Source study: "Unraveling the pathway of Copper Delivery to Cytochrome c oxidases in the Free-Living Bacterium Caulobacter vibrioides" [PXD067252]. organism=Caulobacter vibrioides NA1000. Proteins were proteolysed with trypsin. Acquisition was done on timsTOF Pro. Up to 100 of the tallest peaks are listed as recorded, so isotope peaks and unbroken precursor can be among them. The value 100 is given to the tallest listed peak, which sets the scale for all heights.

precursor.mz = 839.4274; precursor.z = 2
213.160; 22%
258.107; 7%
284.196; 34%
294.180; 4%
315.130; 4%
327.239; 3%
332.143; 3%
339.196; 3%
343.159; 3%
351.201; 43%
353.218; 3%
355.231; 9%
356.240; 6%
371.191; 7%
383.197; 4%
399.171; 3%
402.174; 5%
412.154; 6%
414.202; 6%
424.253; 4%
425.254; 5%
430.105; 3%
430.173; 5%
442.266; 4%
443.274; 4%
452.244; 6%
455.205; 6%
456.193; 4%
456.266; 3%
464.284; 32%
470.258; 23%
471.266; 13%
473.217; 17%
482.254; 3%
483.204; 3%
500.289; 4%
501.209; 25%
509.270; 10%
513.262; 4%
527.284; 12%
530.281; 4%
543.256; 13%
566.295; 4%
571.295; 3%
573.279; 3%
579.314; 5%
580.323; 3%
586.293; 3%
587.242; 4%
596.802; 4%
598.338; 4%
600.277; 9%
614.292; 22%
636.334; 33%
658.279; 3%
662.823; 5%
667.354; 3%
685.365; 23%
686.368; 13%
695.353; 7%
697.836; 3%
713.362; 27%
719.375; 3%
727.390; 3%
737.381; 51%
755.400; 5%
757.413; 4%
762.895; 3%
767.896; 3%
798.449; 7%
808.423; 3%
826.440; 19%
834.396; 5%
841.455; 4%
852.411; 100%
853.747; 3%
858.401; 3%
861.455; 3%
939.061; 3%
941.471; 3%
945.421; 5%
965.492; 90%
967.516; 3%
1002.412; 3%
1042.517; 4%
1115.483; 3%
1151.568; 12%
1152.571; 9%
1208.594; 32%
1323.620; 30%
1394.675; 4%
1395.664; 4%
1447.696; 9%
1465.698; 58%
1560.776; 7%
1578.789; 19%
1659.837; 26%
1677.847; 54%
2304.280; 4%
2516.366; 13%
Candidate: VLAADGWLDTGDIGFK
Confidence in the match: very high
Other possibilities: none found
Modifications: none; Precursor error: -0.4 ppm; Matched intensity: 74%; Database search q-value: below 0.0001; Protein match: Putative acyl-CoA synthetase CCNA_01223 (CCNA_01223, A0A0H3C605); Taxon: Caulobacter vibrioides
Matched peaks: 294.180: y2, 351.201: y3, 464.284: y4, 579.314: y5, 636.334: y6, 737.381: y7, 852.411: y8, 965.492: y9, 1151.568: y10, 1208.594: y11, 1323.620: y12, 1394.675: y13, 697.836: y13^2, 1465.698: y14, 1578.789: y15, 213.160: b2, 284.196: b3, 355.231: b4, 470.258: b5, 527.284: b6, 713.362: b7, 826.440: b8, 941.471: b9, 1042.517: b10, 719.375: y7-H2O, 834.396: y8-H2O, 1447.696: y14-H2O, 1560.776: y15-H2O, 452.244: b5-H2O, 509.270: b6-H2O, 695.353: b7-H2O, 808.423: b8-H2O, 327.239: a4, 442.266: a5, 685.365: a7, 798.449: a8, 1677.847: precursor, 258.107: AAD internal, 315.130: AADG internal, 343.159: GDIG internal, 371.191: LAAD internal, 430.173: ADGW internal, 471.266: b5 M+1, 580.323: y5 M+1, 686.368: a7 M+1, 1152.571: y10 M+1